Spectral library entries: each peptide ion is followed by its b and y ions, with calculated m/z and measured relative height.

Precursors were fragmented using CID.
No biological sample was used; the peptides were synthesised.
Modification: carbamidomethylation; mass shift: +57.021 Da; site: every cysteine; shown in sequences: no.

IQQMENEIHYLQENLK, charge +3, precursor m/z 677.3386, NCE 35
242.1499 8 b2
252.1448 1 y4^2
260.1969 1 y2
316.1741 1 y5^2
370.2085 3 b3
374.2398 1 y3
454.2478 1 y7^2
501.2490 2 b4
503.2824 2 y4
522.7773 4 y8^2
562.2637 1 b9^2
579.3193 6 y9^2
630.2916 2 b5
631.3409 2 y5
643.7953 2 b10^2
643.8406 2 y10^2
700.8621 5 y11^2
744.3345 2 b6
744.4250 2 y6
764.3666 1 b12^2
765.3834 12 y12^2
830.9036 30 y13^2
873.3771 1 b7
894.9329 100 y14^2
907.4883 3 y7
942.4515 1 b15^2
958.9622 3 y15^2
986.4612 1 b8
1044.5472 2 y8
1123.5200 1 b9
1157.6313 1 y9
1286.5834 1 b10
1286.6740 1 y10
1399.6675 1 b11
1529.7594 1 y12
1656.7687 1 b13

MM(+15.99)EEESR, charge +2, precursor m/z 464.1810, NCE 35
175.1190 4 y1
260.6217 1 y4^2
262.1510 34 y2
279.0832 22 b2
325.1430 2 y5^2
391.1936 13 y3
398.6607 33 y6^2
408.1258 15 b3
520.2361 21 y4
537.1683 17 b4
649.2787 100 y5
666.2109 12 b5
753.2430 1 b6
796.3141 20 y6

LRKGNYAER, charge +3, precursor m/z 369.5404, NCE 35
175.1190 90 y1
188.1030 5 y3^2
228.1581 4 b4^2
269.6346 40 y4^2
270.1924 40 b2
285.1795 29 b5^2
304.1616 82 y2
326.6561 37 y5^2
355.1668 48 y6^2
375.1987 100 y3
419.2143 21 y7^2
455.3089 15 b4
466.7511 20 b8^2
497.2649 11 y8^2
538.2620 61 y4
569.3518 22 b5
652.3049 2 y5
709.3264 4 y6
803.4523 3 b7

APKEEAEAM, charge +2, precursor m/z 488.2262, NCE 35
150.0583 28 y1
169.0972 2 b2
221.0954 42 y2
278.1423 1 b5^2
297.1921 4 b3
313.6609 2 b6^2
350.1380 4 y3
378.1821 11 b7^2
404.1813 1 y7^2
413.7007 74 b8^2
421.1751 6 y4
426.2347 5 b4
452.7077 37 y8^2
550.2177 2 y5
555.2773 13 b5
626.3144 20 b6
679.2603 3 y6
755.3570 84 b7
807.3553 11 y7
826.3941 100 b8
904.4081 1 y8